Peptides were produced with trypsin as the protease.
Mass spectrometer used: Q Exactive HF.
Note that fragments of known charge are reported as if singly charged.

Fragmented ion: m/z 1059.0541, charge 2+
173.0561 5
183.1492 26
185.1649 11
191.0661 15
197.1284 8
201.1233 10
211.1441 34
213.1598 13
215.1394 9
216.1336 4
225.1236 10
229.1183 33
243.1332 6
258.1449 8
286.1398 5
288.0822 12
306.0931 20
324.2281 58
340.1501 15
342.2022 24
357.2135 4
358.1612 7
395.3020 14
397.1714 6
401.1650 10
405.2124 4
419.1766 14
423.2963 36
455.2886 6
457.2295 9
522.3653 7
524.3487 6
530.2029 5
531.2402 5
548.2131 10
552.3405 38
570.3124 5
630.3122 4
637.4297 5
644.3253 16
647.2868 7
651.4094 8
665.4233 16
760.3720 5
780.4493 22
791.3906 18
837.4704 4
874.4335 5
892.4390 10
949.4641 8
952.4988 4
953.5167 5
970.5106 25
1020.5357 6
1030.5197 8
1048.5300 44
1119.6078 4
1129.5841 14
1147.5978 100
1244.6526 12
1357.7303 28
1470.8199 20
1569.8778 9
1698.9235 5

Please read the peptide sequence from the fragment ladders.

Precursor: m/z 1059.0541; charge: 2+; neutral mass: 2116.094 Da.

Start at 19.018 (water plus a proton) and follow the y series from the C-terminus:
y2 191.0661: +172.0483 = a gap that could be D + G
y3 306.0931: +115.0270 = D
y4 419.1766: +113.0835 = L/I
y5 548.2131: +129.0365 = E
y6 647.2868: +99.0737 = V
y7 760.3720: +113.0852 = L/I
y9 970.5106: +210.1386 = a gap that could be L/I + P
Between the last y ion and the whole peptide (MH+): 1146.59 = unidentified residues

b ions: N-terminus first, starting mass one proton (1.007):
b2 216.1336: +215.1263 = a gap that could be K + S
b? 531.2402: +315.1066 = a gap that could be E + W
b? 644.3253: +113.0851 = L/I
b? 791.3906: +147.0653 = F
b? 892.4390: +101.0484 = T
b? 949.4641: +57.0251 = G
b? 1048.5300: +99.0659 = V
b? 1147.5978: +99.0678 = V
b? 1244.6526: +97.0548 = P
b? 1357.7303: +113.0777 = L/I
b? 1470.8199: +113.0896 = L/I
b? 1569.8778: +99.0579 = V
b? 1698.9235: +129.0457 = E

These singly charged ions give only part of the sequence: {215.1263}{315.1066}LFTGVVPLLVELD{172.0483}. L is written for L/I.

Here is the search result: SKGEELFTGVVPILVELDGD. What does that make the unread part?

215.1263 Da is SK, whose residues add up to 215.127.
315.1066 Da is GEE, whose residues add up to 315.107.
172.0483 Da is GD, whose residues add up to 172.048.
Calculated mass 2116.094 Da; observed 2116.094 Da.

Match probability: 99%
Assigned peaks:
m/z 173.0561: y2-H2O
m/z 183.1492: internal-PI-CO
m/z 185.1649: internal-LV-CO
m/z 191.0661: y2
m/z 197.1284: internal-VP
m/z 201.1233: internal-VE-CO
m/z 211.1441: internal-PI
m/z 213.1598: internal-LV
m/z 215.1394: internal-EL-CO
m/z 216.1336: b2
m/z 225.1236: internal-EL-H2O
m/z 229.1183: internal-VE
m/z 243.1332: internal-EL
m/z 258.1449: internal-TGV
m/z 286.1398: internal-LDG
m/z 288.0822: y3-H2O
m/z 306.0931: y3
m/z 324.2281: internal-PIL
m/z 340.1501: internal-ELD-H2O
m/z 342.2022: internal-LVE
m/z 357.2135: internal-TGVV
m/z 358.1612: internal-ELD
m/z 401.1650: y4-H2O
m/z 405.2124: internal-FTGV
m/z 419.1766: y4
m/z 423.2963: internal-VPIL
m/z 455.2886: internal-ILVE
m/z 457.2295: internal-VELD
m/z 530.2029: y5-H2O
m/z 531.2402: b5
m/z 548.2131: y5
m/z 552.3405: internal-PILVE
m/z 644.3253: b6
m/z 647.2868: y6
m/z 665.4233: internal-PILVEL
m/z 760.3720: y7
m/z 791.3906: b7
m/z 874.4335: b8-H2O
m/z 892.4390: b8
m/z 949.4641: b9
m/z 952.4988: y9-H2O
m/z 970.5106: y9
m/z 1020.5357: a10
m/z 1030.5197: b10-H2O
m/z 1048.5300: b10
m/z 1119.6078: a11
m/z 1129.5841: b11-H2O
m/z 1147.5978: b11
m/z 1244.6526: b12
m/z 1357.7303: b13
m/z 1470.8199: b14
m/z 1569.8778: b15
m/z 1698.9235: b16